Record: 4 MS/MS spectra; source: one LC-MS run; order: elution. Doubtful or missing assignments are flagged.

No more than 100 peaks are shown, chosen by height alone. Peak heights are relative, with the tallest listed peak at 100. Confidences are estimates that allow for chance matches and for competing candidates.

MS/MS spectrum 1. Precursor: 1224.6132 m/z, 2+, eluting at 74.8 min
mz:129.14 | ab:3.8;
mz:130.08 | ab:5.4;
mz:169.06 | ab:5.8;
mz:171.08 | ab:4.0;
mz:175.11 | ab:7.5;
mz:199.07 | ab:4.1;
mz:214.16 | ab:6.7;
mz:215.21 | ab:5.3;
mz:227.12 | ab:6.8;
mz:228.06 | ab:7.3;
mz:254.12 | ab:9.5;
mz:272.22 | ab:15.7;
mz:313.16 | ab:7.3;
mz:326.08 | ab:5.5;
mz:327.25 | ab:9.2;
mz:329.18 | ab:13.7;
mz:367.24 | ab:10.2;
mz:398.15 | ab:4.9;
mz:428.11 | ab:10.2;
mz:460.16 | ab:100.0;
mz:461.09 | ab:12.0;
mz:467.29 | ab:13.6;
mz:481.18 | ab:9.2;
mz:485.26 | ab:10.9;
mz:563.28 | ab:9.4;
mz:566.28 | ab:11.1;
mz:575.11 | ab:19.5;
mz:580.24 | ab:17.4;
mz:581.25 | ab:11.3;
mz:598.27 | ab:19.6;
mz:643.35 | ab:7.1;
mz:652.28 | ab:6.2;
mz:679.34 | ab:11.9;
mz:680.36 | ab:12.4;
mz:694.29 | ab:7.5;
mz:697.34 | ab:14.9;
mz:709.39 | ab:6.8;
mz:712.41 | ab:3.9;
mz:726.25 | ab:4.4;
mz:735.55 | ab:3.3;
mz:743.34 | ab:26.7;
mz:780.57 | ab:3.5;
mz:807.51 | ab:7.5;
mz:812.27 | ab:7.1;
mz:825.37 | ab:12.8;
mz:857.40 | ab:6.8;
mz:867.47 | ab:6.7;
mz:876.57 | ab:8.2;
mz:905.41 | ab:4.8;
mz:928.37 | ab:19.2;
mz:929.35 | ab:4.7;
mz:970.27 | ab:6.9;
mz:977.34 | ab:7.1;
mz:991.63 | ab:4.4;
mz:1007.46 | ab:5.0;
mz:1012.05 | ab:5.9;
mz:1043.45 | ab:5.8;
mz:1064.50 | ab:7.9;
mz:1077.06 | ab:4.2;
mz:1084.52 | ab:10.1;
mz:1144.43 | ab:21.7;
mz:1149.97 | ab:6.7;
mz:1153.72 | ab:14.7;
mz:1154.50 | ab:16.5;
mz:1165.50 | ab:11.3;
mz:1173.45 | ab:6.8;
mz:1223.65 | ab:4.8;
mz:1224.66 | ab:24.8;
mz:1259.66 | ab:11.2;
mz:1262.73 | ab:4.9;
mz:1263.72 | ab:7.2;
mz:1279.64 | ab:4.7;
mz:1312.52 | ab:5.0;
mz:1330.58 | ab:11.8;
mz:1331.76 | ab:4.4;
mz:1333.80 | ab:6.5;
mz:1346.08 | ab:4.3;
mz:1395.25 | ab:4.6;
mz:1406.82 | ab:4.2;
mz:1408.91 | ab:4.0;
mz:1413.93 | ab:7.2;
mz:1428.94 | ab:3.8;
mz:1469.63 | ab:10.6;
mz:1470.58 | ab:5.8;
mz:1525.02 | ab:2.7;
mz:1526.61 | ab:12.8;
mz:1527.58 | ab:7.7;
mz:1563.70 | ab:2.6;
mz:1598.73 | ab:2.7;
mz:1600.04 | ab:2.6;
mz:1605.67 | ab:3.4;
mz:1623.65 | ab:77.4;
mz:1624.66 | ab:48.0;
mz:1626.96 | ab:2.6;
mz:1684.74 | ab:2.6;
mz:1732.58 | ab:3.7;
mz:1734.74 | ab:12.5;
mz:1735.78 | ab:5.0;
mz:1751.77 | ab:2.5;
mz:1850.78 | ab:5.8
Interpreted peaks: y1 = 175.11; y4 = 460.16; y5 = 575.11; y7 = 743.34; y8 = 857.40; y9 = 928.37; y10 = 1043.45; y11 = 1144.43; y12 = 1259.66; y14 = 1469.63; y15 = 1526.61; y16 = 1623.65; y16^2+ = 812.27; y17 = 1751.77; y17^2+ = 876.57; y18 = 1850.78; b2 = 171.08; b3 = 272.22; b6 = 598.27; b7 = 697.34; b8 = 825.37; y16-18 = 1605.67; y17-17 = 1734.74; b3-18 = 254.12; b4-18 = 367.24; b5-18 = 481.18; b6-18 = 580.24; b7-18 = 679.34; b7-17 = 680.36; b8-18 = 807.51; b9-17 = 905.41; y4 13C = 461.09; y9 13C = 929.35; y14 13C = 1470.58; y15 13C = 1527.58; y16 13C = 1624.66; y17-17 13C = 1735.78
Interpretation: GITINVVQPGPIDTDANPAN(+0.98)GPMR [95%]

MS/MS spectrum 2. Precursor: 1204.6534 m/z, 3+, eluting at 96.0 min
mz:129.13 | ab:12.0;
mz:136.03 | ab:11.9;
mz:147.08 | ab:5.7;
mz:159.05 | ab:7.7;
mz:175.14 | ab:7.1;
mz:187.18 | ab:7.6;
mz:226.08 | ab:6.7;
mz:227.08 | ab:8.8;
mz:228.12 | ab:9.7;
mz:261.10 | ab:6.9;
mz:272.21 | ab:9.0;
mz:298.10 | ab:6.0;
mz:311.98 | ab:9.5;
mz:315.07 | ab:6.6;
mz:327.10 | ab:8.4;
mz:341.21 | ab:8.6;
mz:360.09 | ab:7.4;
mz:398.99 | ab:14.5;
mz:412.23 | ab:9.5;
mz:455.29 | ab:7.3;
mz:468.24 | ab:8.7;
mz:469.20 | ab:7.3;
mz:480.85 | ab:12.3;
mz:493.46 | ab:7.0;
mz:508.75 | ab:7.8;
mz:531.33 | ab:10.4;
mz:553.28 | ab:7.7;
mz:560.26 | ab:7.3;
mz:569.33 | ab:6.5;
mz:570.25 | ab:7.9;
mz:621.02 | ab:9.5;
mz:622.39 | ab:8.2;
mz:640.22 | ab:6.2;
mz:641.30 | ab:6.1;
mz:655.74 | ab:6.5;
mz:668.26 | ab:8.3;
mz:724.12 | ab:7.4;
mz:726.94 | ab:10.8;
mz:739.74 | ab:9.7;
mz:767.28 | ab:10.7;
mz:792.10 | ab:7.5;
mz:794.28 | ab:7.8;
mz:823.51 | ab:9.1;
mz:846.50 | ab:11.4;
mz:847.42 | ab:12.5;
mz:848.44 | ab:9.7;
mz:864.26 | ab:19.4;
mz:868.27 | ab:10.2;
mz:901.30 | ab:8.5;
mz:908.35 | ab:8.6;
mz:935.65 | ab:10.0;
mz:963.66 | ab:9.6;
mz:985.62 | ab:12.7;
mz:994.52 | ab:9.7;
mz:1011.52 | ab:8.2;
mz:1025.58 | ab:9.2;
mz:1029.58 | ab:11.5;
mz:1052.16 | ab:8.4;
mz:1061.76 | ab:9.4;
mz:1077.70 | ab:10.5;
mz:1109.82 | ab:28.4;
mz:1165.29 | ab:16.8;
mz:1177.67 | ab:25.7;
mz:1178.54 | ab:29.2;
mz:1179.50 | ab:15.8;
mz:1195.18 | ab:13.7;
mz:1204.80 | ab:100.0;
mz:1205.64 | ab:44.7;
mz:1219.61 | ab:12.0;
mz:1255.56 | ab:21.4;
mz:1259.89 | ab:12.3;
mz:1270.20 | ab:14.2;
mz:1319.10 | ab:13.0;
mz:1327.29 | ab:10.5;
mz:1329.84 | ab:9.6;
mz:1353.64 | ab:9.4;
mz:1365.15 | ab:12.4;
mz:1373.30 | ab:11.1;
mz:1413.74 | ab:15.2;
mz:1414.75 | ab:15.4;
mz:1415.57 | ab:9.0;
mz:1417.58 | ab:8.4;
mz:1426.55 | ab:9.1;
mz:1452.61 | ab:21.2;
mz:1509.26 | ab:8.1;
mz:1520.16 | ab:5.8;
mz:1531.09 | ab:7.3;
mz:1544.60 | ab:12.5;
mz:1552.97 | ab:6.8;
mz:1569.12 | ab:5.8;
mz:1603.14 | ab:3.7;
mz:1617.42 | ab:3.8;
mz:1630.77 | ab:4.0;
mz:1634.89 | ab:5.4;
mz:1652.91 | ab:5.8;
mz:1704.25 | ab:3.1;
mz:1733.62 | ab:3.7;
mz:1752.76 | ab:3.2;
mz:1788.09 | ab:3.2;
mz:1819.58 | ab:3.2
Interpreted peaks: y1 = 175.14; y2 = 311.98; y5 = 553.28; y6 = 668.26; y7 = 767.28; y13 = 1255.56; y21^2+ = 1011.52; y33^2+ = 1630.77; b9 = 963.66; b17^2+ = 901.30; b20^2+ = 1029.58; b23^2+ = 1178.54; b27^2+ = 1365.15; y22-18^2+ = 1052.16
Interpretation: IHVVQGDITKLAVDVIVNAANPSLM(+15.99)GGGGVDGAIHR picked at isotope +2 [30%]; else LVHHLGMIAGGTGITPMLQLIRHITKDTSDETR [10%]

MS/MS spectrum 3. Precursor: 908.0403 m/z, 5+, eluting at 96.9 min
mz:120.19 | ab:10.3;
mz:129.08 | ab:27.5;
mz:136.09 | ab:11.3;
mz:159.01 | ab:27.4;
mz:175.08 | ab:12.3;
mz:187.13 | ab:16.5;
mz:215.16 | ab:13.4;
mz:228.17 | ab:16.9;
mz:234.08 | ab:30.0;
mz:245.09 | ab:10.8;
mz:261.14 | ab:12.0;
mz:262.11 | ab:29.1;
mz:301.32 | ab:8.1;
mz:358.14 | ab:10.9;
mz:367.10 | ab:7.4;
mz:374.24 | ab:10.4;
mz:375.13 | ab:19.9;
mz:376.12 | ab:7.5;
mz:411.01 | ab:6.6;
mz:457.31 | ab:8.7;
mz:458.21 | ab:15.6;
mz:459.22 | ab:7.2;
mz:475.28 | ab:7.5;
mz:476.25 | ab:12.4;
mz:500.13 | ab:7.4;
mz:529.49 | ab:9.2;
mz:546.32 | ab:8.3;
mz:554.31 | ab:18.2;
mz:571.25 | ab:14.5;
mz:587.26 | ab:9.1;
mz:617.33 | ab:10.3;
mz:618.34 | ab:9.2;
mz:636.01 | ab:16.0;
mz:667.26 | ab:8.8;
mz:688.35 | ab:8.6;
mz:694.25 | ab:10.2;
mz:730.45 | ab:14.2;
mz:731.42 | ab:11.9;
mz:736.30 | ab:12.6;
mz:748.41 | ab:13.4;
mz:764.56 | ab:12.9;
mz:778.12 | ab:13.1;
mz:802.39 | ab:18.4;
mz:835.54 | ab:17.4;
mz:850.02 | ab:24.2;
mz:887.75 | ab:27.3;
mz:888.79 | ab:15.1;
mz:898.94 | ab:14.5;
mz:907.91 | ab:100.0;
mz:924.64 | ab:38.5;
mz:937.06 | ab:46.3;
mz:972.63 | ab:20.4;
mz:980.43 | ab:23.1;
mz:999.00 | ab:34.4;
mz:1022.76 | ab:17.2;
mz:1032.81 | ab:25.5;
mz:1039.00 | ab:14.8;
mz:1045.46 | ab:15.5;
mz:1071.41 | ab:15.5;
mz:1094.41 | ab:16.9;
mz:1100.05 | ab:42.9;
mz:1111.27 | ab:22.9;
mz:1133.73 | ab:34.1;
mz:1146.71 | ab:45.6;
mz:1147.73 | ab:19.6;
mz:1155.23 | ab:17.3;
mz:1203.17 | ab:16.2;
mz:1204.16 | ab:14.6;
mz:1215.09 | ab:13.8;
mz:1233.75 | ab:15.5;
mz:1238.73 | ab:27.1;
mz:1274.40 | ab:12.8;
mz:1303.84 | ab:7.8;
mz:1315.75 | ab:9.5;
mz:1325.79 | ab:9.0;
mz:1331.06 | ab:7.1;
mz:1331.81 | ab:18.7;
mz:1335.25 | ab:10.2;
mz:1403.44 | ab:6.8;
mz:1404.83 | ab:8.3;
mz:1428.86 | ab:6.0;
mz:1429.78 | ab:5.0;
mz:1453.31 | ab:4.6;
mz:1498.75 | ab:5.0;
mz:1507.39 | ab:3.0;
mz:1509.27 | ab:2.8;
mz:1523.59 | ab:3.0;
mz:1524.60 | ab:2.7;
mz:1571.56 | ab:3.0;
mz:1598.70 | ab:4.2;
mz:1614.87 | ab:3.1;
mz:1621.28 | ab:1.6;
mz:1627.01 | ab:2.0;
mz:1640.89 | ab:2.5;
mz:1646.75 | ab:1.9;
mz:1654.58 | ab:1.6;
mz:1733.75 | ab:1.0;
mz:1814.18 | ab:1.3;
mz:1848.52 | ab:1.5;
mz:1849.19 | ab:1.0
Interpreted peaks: y1 = 175.08; y3 = 411.01; y9^2+ = 554.31; y15^2+ = 924.64; y18^2+ = 1111.27; y19^2+ = 1146.71; y20^2+ = 1203.17; y22^2+ = 1274.40; y22^3+ = 850.02; y23^2+ = 1331.06; y24^2+ = 1404.83; y24^3+ = 937.06; y25^3+ = 999.00; y26^3+ = 1032.81; y28^3+ = 1100.05; y29^3+ = 1133.73; y32^3+ = 1233.75; b2 = 262.11; b3 = 375.13; b4 = 476.25; b6 = 736.30; b12 = 1325.79; y14-17 = 1733.75; b2-17 = 245.09; b3-17 = 358.14; b4-18 = 458.21; b14-18 = 1523.59; a2 = 234.08; y21^2+ or b11 = 1238.73; immonium F = 120.19; immonium W = 159.01
Interpretation: NFITLFTGNETSDTWFNAAIAMNKPWSEKLHDVSEEVHR picked at isotope +1 [65%]; else NFITLFTGN(+0.98)ETSDTWFNAAIAMNKPWSEKLHDVSEEVHR [30%]

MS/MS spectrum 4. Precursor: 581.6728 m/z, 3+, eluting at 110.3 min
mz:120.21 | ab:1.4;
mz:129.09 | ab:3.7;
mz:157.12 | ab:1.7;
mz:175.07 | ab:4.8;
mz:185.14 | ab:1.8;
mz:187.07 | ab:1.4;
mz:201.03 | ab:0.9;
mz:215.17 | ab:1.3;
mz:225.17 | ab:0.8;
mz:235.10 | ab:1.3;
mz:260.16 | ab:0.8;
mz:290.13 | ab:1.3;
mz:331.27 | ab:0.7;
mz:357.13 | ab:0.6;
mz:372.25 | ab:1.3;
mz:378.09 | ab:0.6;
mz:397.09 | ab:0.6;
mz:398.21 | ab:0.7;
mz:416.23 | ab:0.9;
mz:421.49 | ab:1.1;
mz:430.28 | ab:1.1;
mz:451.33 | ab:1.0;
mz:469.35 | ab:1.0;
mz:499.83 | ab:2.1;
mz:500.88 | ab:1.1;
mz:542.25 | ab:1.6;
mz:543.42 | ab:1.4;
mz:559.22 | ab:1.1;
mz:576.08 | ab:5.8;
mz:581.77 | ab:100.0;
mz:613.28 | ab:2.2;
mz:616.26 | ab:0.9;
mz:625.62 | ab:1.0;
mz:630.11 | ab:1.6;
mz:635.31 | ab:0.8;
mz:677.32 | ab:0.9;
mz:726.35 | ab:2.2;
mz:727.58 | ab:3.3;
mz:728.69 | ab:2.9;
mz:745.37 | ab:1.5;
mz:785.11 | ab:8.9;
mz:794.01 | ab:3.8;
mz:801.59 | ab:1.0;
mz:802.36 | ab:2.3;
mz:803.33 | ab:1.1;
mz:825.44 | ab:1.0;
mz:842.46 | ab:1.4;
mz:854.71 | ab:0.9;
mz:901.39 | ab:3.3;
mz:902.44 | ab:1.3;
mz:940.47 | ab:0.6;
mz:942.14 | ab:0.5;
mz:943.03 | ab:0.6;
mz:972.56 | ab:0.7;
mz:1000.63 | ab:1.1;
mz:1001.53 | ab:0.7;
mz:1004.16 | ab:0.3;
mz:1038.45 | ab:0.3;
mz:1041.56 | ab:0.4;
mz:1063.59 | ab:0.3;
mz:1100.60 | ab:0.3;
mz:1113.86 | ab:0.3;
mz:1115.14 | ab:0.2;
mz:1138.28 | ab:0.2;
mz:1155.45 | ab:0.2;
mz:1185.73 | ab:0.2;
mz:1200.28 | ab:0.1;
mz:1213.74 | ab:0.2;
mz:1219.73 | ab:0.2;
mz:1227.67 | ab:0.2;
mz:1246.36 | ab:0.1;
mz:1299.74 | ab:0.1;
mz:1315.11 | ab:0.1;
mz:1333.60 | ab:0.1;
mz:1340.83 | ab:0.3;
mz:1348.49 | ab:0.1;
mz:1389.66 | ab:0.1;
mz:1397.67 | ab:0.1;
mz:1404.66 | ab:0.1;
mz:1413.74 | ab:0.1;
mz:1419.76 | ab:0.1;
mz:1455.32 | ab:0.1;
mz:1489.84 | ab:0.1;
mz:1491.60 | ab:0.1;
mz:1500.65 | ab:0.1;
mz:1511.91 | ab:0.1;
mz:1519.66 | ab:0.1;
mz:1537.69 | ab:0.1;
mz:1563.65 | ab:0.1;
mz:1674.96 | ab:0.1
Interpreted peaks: y1 = 175.07; y2 = 290.13; y4 = 559.22; y6^2+ = 372.25; y7 = 842.46; y9^2+ = 499.83; y14^2+ = 794.01; b3 = 398.21; b4 = 469.35; b4^2+ = 235.10; b5 = 616.26; b6 = 745.37; b7 = 802.36; b8 = 901.39; b8^2+ = 451.33; b9 = 1000.63; b13^2+ = 727.58; b14^2+ = 785.11; y1-18 = 157.12; y4-17 = 542.25; y5-17 = 613.28; y6-17 = 726.35; y7-17 = 825.44; a1 = 129.09; immonium F = 120.21; b7 13C = 803.33; b8 13C = 902.44; b9 13C = 1001.53
Interpretation: RLQAFEGVVIAIRN(+0.98)R [90%]

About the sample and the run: Digest: trypsin. Fragmentation was carried out by HCD, with Orbitrap Fusion as the instrument. Expect fragment mass errors of up to 0.5 m/z.